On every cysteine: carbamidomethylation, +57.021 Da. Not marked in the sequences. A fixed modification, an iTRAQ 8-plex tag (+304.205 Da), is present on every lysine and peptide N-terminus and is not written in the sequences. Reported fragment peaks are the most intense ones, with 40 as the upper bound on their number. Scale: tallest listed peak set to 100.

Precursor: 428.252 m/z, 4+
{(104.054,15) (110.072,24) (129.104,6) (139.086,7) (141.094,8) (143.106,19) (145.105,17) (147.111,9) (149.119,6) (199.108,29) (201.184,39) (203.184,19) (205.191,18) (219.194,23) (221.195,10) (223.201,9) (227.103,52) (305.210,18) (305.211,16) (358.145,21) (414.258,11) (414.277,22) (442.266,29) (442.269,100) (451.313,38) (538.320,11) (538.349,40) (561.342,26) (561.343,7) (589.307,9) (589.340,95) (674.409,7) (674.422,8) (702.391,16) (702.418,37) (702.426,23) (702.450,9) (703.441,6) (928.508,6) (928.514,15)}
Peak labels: y(1) +K 451.313, y(2) +S 538.349, y(7)²⁺ 561.342, b(1) +H 442.269, b(2) +F 589.340, b(3) +L 702.426, b(5) +PE 928.514, a(1) 414.277, a(2) 561.343, a(3) 674.422, internal PE-CO 199.108, internal PE 227.103, internal PEM 358.145, immonium M 104.054, immonium H 110.072, cleaved tag 305.211
Proposed peptide: HFLPEMLSK
Probability correct: 0.99
Not ruled out: -
Calculated monoisotopic mass: 1708.9796 Da
Intensity explained: 60%
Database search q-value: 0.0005
From protein: Eukaryotic translation initiation factor 4 gamma 2 (EIF4G2, A0ABI7YNH9)
Residues: 576-584
Order not fixed by the main ion series: P4-E5, M6-L7

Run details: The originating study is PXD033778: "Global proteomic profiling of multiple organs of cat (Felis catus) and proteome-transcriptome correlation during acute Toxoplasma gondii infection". The sample was obtained from Felis catus. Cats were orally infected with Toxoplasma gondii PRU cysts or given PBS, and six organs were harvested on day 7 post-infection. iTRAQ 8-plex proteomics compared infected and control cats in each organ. Sample conditions: time: 7 days post-infection. The proteins had been digested by trypsin. Analysis was carried out on TripleTOF 5600.